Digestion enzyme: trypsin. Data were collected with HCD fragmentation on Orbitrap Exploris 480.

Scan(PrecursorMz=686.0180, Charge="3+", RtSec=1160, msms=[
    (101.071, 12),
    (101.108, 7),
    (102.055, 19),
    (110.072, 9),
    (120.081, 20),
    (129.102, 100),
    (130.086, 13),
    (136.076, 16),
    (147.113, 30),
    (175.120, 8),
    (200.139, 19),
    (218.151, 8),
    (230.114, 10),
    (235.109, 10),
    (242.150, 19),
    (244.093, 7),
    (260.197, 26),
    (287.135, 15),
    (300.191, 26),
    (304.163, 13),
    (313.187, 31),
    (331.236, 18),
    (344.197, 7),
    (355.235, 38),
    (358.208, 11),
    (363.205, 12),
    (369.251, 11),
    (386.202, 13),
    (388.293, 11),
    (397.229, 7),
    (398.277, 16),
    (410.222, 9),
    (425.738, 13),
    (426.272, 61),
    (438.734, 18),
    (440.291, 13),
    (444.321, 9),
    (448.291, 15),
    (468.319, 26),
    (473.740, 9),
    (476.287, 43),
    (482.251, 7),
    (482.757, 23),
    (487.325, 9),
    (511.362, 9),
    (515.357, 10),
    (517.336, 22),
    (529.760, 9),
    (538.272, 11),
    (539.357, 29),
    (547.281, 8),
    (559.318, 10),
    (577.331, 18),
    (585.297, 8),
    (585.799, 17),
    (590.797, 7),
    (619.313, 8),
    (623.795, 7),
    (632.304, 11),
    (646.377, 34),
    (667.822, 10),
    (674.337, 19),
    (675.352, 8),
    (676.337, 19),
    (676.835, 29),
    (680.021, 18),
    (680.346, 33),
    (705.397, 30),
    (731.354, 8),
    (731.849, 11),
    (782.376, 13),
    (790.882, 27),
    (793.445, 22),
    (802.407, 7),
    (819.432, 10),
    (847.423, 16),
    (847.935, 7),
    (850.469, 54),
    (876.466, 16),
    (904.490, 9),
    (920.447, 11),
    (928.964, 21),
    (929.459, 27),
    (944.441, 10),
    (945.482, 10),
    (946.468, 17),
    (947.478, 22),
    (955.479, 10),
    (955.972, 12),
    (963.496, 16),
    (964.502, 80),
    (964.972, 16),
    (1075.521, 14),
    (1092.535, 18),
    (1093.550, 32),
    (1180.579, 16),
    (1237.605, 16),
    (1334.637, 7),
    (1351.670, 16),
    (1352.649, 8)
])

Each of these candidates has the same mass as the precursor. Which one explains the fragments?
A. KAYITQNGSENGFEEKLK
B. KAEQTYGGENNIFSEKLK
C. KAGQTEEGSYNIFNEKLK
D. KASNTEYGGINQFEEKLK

A. Matched b and y ions stand at 36 for A, 7 for B, 7 for C and 11 for D.

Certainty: confident
Fragment matches: 129.102: y1-H2O+ | 964.502: y8+ | 850.469: y7+ | 476.287: b4+ | 646.377: y5+ | 680.346: parent-NH3+++ | 1093.550: y9+ | 147.113: y1+ | 705.397: b6+ | 676.835: y12++ iso1 | 790.882: y14++ | 929.459: y16++ iso1 | 260.197: y2+ | 482.757: y8++ | 793.445: y6+ | 947.478: y8-NH3+ | 517.336: y4+ | 928.964: y16++ | 120.081: immonium F | 102.055: immonium E | 676.337: y12++ | 200.139: b2+ | 438.734: b8++ | 577.331: b5+ | 1092.535: b10+ | 680.021: parent-H2O+++ | 946.468: b9-NH3+ | 963.496: b9+ | 876.466: b8+ | 1237.605: y11+ | 847.423: y15++ | 1180.579: y10+ | 1351.670: y12+ | 136.076: immonium Y | 448.291: a4+ | 1075.521: b10-NH3+ | 782.376: y14-NH3++ | 425.738: y7++ | 130.086: y1-NH3+ | 955.972: y17-NH3++ | 363.205: b3+ | 101.071: immonium Q | 538.272: y9-H2O++ | 388.293: y3+ | 731.849: y13-NH3++ | 632.304: b12++ | 920.447: y16-NH3++ | 667.822: y12-NH3++ | 819.432: b7+ | 230.114: TQ internal | 945.482: b9-H2O+ | 235.109: AY internal | 955.479: b17++ | 559.318: b5-H2O+ | 473.740: b9-NH3++ | 410.222: b7++ | 619.313: y11++ | 731.354: y13-H2O++ | 547.281: y9++ | 344.197: b6-H2O++ | 623.795: b12-NH3++ | 482.251: b9++ | 397.229: y6++ | 244.093: EN internal | 101.108: a1+ | 1334.637: y12-NH3+ | 802.407: b7-NH3+ | 590.797: y10++